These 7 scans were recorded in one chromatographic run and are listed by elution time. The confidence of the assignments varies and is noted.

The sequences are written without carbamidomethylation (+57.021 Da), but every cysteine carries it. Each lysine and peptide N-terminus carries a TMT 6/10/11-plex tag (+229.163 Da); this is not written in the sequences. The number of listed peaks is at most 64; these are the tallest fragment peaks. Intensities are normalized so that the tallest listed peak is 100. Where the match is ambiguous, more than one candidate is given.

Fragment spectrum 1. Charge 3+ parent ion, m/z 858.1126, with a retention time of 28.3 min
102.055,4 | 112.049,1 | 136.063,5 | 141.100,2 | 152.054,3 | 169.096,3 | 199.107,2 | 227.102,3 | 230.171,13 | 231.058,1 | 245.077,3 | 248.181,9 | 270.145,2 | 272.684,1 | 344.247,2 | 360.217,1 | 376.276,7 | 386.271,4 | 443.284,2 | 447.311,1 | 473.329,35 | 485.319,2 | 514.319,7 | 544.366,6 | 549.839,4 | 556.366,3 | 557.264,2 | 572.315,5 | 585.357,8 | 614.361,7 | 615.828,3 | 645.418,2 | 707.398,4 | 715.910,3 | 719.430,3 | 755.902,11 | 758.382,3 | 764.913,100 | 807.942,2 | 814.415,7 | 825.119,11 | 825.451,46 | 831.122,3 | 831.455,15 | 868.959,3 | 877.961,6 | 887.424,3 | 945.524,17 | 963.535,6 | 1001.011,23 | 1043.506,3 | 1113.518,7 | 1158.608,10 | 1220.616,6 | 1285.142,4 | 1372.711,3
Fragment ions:
y1 +K	376.28
y2 +P	473.33
y6	1043.51
b1 +R	386.27
b4^2 +PKE	485.32
b5^2 +E	549.84
b6^2 +E	614.36
b7^2 +W	707.40
b8^2 +D	764.91
b10^2 +PE	877.96
y3-98	556.37
y4-98	719.43
y4-98^2	360.22
y6-98	945.52
b8-18^2	755.90
b10-18^2	868.96
b12-98^2	1001.01
prec-98^3	825.12
int PE-28	199.11
int PE	227.10
E immonium	102.06
whole tag	230.17
prec-98^3 13C	825.45
Peptide candidates: {"RPKEEEWDPEYT[+79.9663]PK isolated at M+1": "95%"}

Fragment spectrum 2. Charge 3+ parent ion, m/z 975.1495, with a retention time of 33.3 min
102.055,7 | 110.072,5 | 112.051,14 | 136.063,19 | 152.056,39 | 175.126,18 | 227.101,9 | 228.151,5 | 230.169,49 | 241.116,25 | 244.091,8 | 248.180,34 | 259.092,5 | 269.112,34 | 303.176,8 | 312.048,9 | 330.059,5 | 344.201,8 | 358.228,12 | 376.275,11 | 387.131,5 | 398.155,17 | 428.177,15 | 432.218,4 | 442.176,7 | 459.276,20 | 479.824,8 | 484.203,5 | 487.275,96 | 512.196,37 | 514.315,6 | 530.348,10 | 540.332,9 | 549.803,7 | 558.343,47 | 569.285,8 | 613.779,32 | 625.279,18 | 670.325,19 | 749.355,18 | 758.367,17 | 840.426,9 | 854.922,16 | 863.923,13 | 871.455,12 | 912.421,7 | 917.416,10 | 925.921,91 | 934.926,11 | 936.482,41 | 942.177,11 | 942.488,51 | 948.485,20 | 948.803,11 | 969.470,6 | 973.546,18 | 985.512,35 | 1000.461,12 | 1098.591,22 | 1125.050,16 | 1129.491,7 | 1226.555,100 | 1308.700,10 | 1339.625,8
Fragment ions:
y6	973.55
y6^2	487.28
y13^2	912.42
b1 +Q	358.23
b2 +T	459.28
b3 +V	558.34
b7	985.51
b8 +I	1098.59
y11-98^2	758.37
b3-18	540.33
a3	530.35
int PEC	387.13
int PSEN	428.18
int PPSC	442.18
E immonium	102.06
whole tag	230.17
Peptide candidates: {"QTVPSENIPLPECSS[+79.9663]PPSCKR isolated at M+2": "80%", "QTVPSENIPLPECS[+79.9663]SPPSCKR isolated at M+2": "10%"}
The peaks do not settle the modification site.

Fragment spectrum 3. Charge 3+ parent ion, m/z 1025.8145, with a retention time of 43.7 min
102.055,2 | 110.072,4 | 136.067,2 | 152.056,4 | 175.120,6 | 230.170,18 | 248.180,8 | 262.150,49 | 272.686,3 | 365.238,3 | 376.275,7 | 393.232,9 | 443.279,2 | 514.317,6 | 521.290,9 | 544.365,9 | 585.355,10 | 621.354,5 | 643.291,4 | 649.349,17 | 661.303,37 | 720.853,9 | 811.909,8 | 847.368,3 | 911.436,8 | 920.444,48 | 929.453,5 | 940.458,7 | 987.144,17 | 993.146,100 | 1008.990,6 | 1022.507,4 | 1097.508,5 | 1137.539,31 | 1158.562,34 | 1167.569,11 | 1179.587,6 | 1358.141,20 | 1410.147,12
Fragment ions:
y1 +R	175.12
y2 +S	262.15
y5 +HFD	661.30
y7 +AD	847.37
y9 +HL	1097.51
b1 +Y	393.23
b2 +Q	521.29
b3 +Q	649.35
b6 +PFE	1022.51
b7 +D	1137.54
b9^2 +FR	720.85
y5-18	643.29
y15-98^2	920.44
b11-98^2	811.91
b13-98^2	940.46
b14-98^2	1008.99
b17-98^2	1158.56
b20-98^2	1358.14
a1	365.24
a3	621.35
E immonium	102.06
H immonium	110.07
whole tag	230.17
Peptide candidates: {"YQQPFEDFRIS[+79.9663]QEHLADHFDSR isolated at M+1": "99%"}

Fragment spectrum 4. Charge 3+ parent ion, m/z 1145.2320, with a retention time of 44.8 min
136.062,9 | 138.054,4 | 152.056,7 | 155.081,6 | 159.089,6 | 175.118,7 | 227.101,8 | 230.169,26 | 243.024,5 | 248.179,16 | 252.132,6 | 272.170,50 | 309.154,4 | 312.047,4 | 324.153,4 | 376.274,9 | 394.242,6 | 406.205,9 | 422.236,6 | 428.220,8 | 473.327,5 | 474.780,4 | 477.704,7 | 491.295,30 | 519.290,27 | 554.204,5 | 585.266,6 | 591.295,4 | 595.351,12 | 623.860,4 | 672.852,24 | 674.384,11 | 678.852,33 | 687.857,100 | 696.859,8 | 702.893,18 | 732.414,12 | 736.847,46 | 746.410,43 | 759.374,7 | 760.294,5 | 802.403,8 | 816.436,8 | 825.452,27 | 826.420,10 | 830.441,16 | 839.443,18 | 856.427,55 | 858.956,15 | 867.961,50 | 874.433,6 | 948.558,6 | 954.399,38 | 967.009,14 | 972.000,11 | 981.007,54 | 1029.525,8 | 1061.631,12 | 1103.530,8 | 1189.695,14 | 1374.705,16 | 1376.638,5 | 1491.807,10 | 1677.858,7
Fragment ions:
y1 +R	175.12
y2 +P	272.17
y6	760.29
y8 +PP	954.40
y8^2	477.70
y14^2	736.85
b4	948.56
b4^2	474.78
b5 +I	1061.63
b6 +Q	1189.70
b6^2	595.35
b7^2 +G	623.86
b8^2 +T	674.38
b9^2 +G	702.89
b10 +S	1491.81
b10^2	746.41
b11^2 +W	839.44
b12^2 +G	867.96
b14^2 +PE	981.01
b15^2 +P	1029.53
y4-98	428.22
y7-98	759.37
y8-98	856.43
y14-98	1374.71
y14-98^2	687.86
b11-18^2	830.44
b12-18^2	858.96
b14-18^2	972.00
int GP	155.08
int PE	227.10
int PPG	252.13
int PGPG	309.15
int PEP	324.15
int PPGPG	406.21
int PGPGI	422.24
int PPGPGI	519.29
W immonium	159.09
whole tag	230.17
Peptide candidates: {"MKETIQGTGSWGPEPPGPGIPPAYSS[+79.9663]PR isolated at M+1": "90%", "MKETIQGTGSWGPEPPGPGIPPAYS[+79.9663]SPR isolated at M+1": "10%"}
The peaks do not settle the modification site.

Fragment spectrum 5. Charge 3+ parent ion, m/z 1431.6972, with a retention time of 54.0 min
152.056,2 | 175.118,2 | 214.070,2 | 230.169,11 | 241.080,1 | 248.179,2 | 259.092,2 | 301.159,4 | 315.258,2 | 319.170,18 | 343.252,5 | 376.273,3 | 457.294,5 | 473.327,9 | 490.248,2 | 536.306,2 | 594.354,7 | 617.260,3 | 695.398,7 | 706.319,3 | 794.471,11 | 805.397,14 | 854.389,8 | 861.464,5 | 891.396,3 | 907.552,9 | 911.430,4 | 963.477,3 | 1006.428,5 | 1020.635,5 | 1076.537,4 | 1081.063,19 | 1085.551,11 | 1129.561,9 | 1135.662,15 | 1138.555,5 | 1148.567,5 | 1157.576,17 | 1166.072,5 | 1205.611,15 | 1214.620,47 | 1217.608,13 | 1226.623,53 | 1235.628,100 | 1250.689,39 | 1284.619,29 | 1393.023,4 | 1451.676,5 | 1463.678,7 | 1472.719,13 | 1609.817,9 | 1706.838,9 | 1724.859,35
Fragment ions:
y1 +R	175.12
y3 +SG	319.17
y14^2	854.39
y22^2	1284.62
b1 +I	343.25
b2 +N	457.29
b3 +H	594.35
b4 +T	695.40
b5 +V	794.47
b6 +I	907.55
b7 +L	1020.64
b8 +D	1135.66
b9 +D	1250.69
b13	1724.86
y3-18	301.16
y14-98^2	805.40
y19-98^2	1081.06
y22-98^2	1235.63
y26-98^2	1472.72
b13-18	1706.84
a1	315.26
int PPDLL	536.31
whole tag	230.17
Peptide candidates: {"INHTVILDDPFDDPPDLLIPDRS[+79.9663]PEPTREQLDSGR isolated at M+1": "80%", "INHTVILDDPFDDPPDLLIPDRSPEPT[+79.9663]REQLDSGR isolated at M+1": "10%"}
The peaks do not settle the modification site.

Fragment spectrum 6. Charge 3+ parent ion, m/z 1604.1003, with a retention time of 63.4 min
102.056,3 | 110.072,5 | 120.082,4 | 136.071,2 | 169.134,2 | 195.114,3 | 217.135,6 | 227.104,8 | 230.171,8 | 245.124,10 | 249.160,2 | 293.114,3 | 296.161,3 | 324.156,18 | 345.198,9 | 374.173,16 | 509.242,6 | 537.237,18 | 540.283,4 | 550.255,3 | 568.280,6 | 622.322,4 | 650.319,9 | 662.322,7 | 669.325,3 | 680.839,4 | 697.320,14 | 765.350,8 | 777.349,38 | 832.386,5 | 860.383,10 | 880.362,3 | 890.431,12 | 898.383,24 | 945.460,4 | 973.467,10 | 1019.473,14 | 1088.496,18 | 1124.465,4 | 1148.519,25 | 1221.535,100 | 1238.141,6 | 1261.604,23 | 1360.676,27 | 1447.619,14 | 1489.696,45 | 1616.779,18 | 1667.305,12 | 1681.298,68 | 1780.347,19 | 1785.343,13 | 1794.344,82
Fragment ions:
y7	898.38
y10 +PPE	1221.54
y12 +PE	1447.62
b1 +D	345.20
b4 +TSE	662.32
b5 +D	777.35
b6 +I	890.43
b7 +E	1019.47
b8 +E	1148.52
b9 +L	1261.60
b10 +V	1360.68
b11 +E	1489.70
int PP	195.11
int EP	227.10
int EY	293.11
int PEP	324.16
int EPF	374.17
int PFEY	537.24
int PEPPE	550.26
int PPEPF	568.28
int PFEYI	650.32
int PPEPFE	697.32
int PFEYID	765.35
E immonium	102.06
H immonium	110.07
F immonium	120.08
whole tag	230.17
Peptide candidates: {"DTSEDIEELVEPVAAHGPKIEEEEQEPEPPEPFEYIDD isolated at M+1": "85%"}

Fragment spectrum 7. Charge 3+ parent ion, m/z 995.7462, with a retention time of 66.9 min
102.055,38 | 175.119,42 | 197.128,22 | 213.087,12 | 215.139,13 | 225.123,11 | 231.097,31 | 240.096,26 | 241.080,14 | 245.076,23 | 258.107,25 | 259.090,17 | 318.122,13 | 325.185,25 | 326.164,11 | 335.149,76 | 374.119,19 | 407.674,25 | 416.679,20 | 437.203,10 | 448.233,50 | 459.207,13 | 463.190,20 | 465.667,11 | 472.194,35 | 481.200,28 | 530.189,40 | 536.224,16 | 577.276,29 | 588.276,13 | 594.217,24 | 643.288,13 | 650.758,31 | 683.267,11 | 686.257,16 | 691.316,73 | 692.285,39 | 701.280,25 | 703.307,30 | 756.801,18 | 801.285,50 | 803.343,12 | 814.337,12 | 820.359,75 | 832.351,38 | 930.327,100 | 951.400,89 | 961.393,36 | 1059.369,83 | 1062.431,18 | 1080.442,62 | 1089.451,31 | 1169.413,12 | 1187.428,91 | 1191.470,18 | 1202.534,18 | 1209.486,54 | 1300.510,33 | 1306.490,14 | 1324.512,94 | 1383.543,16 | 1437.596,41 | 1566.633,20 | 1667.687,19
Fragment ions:
y1 +R	175.12
y2 +C	335.15
y3 +I	448.23
y4 +E	577.28
y5 +N	691.32
y6 +E	820.36
b4	686.26
b5 +D	801.29
b6 +E	930.33
b7 +E	1059.37
b8 +Q	1187.43
b9 +L	1300.51
y2-17	318.12
b4-98	588.28
b5-98	703.31
b6-98	832.35
b7-98	961.39
b8-98	1089.45
b8-18	1169.41
b9-98	1202.53
b10-18	1383.54
int LT-18	197.13
int TE-18	213.09
int LT	215.14
int TE	231.10
int EQ-18	240.10
int EE-18	241.08
int DE	245.08
int EQ	258.11
int EE	259.09
int DEE	374.12
int TELD	459.21
E immonium	102.06
Peptide candidates: {"SS[+79.9663]SDDEEQLTELDEEM[+15.9949]ENEICR isolated at M+2": "45%", "S[+79.9663]SSDDEEQLTELDEEM[+15.9949]ENEICR isolated at M+2": "25%", "SSS[+79.9663]DDEEQLTELDEEM[+15.9949]ENEICR isolated at M+2": "25%"}
The peaks do not settle the modification site.

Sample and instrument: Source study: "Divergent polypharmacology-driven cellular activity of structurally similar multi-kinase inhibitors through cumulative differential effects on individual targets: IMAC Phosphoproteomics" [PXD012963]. Organism: Homo sapiens. Conditions of this sample: strain: NCI-H1155; material: cells; health: lung cancer cell line; dose: 1 µM; time: 3 h; extract: IMAC phosphopeptide enrichment; tmt channels: DMSO vehicle, foretinib, cabozantinib (duplicates each). Proteins were subjected to digestion with trypsin. The data come from Q Exactive.